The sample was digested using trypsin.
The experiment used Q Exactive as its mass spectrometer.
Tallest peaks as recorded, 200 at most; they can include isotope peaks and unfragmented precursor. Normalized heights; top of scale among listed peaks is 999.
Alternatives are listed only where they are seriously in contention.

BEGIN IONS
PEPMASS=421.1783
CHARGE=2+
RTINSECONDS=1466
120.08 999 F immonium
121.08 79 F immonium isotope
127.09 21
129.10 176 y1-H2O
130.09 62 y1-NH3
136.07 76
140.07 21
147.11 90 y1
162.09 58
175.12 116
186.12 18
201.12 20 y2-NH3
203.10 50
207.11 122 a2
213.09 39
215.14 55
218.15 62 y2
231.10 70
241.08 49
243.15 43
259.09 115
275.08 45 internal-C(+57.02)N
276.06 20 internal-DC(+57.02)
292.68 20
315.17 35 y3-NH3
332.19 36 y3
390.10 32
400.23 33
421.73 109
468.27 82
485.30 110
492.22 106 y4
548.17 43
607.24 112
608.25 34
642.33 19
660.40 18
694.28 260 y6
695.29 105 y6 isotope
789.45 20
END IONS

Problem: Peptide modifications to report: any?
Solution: Yes. Modification list: carbamidomethylation on C4.

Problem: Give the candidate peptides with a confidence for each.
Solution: FSDC(+57.02)NAK, very strong, 99%

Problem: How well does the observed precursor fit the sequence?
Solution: That is an error of -1.8 ppm, since the calculated m/z is 421.1791.